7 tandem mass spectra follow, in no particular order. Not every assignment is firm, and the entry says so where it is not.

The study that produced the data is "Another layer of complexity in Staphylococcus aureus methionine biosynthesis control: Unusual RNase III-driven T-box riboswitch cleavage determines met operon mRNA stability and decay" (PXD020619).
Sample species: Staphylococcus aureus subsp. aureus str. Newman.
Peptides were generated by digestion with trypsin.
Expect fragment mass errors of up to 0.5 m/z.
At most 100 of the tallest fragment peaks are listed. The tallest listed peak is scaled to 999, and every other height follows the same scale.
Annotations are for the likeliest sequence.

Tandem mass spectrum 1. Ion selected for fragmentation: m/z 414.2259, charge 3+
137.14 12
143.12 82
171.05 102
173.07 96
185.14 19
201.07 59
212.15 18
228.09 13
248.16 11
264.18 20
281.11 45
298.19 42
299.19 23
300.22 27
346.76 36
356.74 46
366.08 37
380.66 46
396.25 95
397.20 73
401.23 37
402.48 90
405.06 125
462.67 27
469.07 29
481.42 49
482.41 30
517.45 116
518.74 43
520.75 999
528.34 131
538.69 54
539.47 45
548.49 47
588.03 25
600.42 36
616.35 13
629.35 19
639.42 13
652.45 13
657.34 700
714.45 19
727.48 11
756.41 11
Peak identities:
| m/z | ion |
|---|---|
| 173.07 | a2 |
| 300.22 | y2 |
| 401.23 | y3 |
| 520.75 | y8++ |
Proposed peptides:
1. TVFK[Label:13C(6)15N(2)]ENITDR[Label:13C(6)15N(4)] (high)
Calculated monoisotopic mass: 1239.6578 Da

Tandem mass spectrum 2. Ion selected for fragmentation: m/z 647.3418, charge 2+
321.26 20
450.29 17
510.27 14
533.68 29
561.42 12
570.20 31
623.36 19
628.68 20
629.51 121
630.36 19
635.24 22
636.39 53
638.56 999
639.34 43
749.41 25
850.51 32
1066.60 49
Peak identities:
| m/z | ion |
|---|---|
| 321.26 | y2 |
| 450.29 | y3 |
| 533.68 | y9++ |
| 636.39 | y5 |
| 638.56 | precursor-H2O++ |
| 749.41 | y6 |
| 850.51 | y7 |
| 1066.60 | y9 |
Proposed peptides:
1. QVSETLGEER[Label:13C(6)15N(4)]K[Label:13C(6)15N(2)] (very high)
Calculated monoisotopic mass: 1292.6691 Da

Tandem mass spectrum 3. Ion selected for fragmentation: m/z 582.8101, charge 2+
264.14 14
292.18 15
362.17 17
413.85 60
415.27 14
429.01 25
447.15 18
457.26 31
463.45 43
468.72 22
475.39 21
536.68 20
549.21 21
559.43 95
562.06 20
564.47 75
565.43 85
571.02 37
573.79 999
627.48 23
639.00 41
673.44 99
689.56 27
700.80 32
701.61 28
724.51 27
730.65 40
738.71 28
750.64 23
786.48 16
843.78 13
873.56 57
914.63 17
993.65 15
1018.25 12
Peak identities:
| m/z | ion |
|---|---|
| 292.18 | b2 |
| 362.17 | b3-NH3 |
| 415.27 | y3 |
| 475.39 | b4-NH3 |
| 559.43 | y5 |
| 573.79 | precursor-H2O++ |
| 673.44 | y6 |
| 750.64 | b7 |
| 873.56 | y8 |
Proposed peptides:
1. QYSLNGSFIK[Label:13C(6)15N(2)] (very high)
Calculated monoisotopic mass: 1163.6066 Da

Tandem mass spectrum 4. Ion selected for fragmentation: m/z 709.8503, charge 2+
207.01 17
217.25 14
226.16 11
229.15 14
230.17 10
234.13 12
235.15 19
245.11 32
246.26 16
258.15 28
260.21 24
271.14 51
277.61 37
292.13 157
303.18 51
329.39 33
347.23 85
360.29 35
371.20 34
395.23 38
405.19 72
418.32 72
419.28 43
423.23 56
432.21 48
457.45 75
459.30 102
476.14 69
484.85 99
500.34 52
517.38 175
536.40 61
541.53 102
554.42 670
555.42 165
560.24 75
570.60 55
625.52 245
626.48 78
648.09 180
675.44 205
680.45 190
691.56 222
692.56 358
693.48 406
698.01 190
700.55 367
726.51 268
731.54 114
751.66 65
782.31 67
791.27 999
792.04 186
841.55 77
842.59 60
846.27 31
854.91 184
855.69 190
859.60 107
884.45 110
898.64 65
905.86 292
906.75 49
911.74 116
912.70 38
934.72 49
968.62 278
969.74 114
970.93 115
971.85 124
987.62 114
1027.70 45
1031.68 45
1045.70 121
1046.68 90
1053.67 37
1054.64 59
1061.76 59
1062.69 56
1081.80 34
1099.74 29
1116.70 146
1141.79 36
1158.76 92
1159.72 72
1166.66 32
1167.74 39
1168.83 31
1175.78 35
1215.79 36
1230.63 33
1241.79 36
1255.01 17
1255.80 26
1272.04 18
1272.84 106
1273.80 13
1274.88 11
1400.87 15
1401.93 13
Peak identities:
| m/z | ion |
|---|---|
| 260.21 | y2 |
| 303.18 | b2 |
| 371.20 | y3-NH3 |
| 432.21 | b3 |
| 500.34 | y4-NH3 |
| 517.38 | y4 |
| 560.24 | b4 |
| 700.55 | precursor-H2O++ |
| 731.54 | y6 |
| 841.55 | y7-H2O |
| 859.60 | y7 |
| 884.45 | b7-H2O |
| 987.62 | y8 |
| 1116.70 | y9 |
| 1230.63 | y10 |
| 1272.84 | b10 |
| 1273.80 | b10 isotope |
Proposed peptides:
1. [Carbamidomethyl]-MNEQQTIEQIK (high)
Calculated monoisotopic mass: 1417.6871 Da

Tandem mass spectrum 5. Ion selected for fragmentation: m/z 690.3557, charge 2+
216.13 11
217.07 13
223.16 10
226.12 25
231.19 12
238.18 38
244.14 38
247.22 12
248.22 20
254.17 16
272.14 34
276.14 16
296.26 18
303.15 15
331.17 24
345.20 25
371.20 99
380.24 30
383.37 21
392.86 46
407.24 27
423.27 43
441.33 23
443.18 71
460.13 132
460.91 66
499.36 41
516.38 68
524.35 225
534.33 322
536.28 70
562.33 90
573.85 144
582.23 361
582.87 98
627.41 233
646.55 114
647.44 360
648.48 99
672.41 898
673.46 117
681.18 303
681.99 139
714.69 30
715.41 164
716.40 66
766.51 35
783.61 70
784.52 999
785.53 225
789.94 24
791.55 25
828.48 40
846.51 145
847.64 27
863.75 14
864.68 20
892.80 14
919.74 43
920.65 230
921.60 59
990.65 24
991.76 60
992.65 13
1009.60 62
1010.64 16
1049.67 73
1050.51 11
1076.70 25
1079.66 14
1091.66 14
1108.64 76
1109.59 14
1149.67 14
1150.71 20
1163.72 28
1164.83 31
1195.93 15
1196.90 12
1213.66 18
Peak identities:
| m/z | ion |
|---|---|
| 272.14 | y2 |
| 331.17 | b3 |
| 371.20 | y3 |
| 392.86 | y6++ |
| 443.18 | b4-NH3 |
| 460.13 | b4 |
| 534.33 | y4 |
| 582.23 | y9++ |
| 647.44 | y5 |
| 648.48 | y5 isotope |
| 681.18 | precursor-H2O++ |
| 715.41 | b6-H2O |
| 766.51 | y6-H2O |
| 784.52 | y6 |
| 785.53 | y6 isotope |
| 828.48 | b7-H2O |
| 846.51 | b7 |
| 847.64 | b7 isotope |
| 920.65 | y7 |
| 921.60 | y7 isotope |
| 1009.60 | b8 |
| 1010.64 | b8 isotope |
| 1049.67 | y8 |
| 1050.51 | y8 isotope |
| 1108.64 | b9 |
| 1109.59 | b9 isotope |
| 1163.72 | y9 |
Proposed peptides:
1. SENEK[Label:13C(6)15N(2)]HLYVSR[Label:13C(6)15N(4)] (very high)
Calculated monoisotopic mass: 1378.6960 Da

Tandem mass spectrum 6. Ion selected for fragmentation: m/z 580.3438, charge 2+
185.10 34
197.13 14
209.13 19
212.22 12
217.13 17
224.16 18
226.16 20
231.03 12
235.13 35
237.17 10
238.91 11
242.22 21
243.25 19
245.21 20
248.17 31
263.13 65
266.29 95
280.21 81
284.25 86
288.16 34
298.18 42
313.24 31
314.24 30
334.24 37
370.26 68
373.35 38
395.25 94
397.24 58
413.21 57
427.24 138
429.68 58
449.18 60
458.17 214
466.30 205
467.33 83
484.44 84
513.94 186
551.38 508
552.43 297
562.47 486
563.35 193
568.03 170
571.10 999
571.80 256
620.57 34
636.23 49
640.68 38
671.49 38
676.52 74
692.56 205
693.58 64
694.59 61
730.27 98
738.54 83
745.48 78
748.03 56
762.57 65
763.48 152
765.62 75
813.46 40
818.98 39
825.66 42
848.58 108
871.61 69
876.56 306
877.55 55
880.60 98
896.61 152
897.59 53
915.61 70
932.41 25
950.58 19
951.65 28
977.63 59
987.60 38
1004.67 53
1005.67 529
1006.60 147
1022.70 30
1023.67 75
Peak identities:
| m/z | ion |
|---|---|
| 263.13 | b2-NH3 |
| 266.29 | y2-H2O |
| 280.21 | b2 |
| 284.25 | y2 |
| 395.25 | b3 |
| 397.24 | y3 |
| 466.30 | b4 |
| 484.44 | y4 |
| 551.38 | a5 |
| 562.47 | b5-NH3 |
| 571.10 | precursor-H2O++ |
| 745.48 | b7-H2O |
| 763.48 | b7 |
| 765.62 | y7 |
| 848.58 | a8 |
| 876.56 | b8 |
| 877.55 | b8 isotope |
| 880.60 | y8 |
| 977.63 | a9 |
| 987.60 | b9-H2O |
| 1005.67 | b9 |
| 1006.60 | b9 isotope |
Proposed peptides:
1. LR[Label:13C(6)15N(4)]DAIPSLEK[Label:13C(6)15N(2)] (very high)
Calculated monoisotopic mass: 1158.6727 Da

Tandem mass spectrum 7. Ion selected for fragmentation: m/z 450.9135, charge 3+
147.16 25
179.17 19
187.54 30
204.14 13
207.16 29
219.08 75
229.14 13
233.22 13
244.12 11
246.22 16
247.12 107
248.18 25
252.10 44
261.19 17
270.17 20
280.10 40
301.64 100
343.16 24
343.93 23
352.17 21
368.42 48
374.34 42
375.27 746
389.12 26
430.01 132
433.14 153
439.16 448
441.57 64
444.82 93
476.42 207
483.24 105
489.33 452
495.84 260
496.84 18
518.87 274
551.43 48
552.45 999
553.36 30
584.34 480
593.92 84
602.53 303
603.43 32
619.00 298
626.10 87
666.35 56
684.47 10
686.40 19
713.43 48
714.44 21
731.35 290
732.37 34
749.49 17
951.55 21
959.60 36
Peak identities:
| m/z | ion |
|---|---|
| 147.16 | y1 |
| 301.64 | b5++ or y5++ |
| 368.42 | b3-H2O |
| 374.34 | y3 |
| 375.27 | b6++ or y6++ |
| 389.12 | y10+++ |
| 433.14 | y7++ |
| 483.24 | y8++ |
| 489.33 | y4 |
| 518.87 | y9++ |
| 584.34 | b5-H2O |
| 593.92 | b10-H2O++ |
| 602.53 | y5 |
| 603.43 | y5 isotope |
| 731.35 | b6-H2O |
| 732.37 | b6-H2O isotope |
| 959.60 | b8-H2O |
Proposed peptides:
1. [Carbamidomethyl]-EKATDFIDKVK (moderate)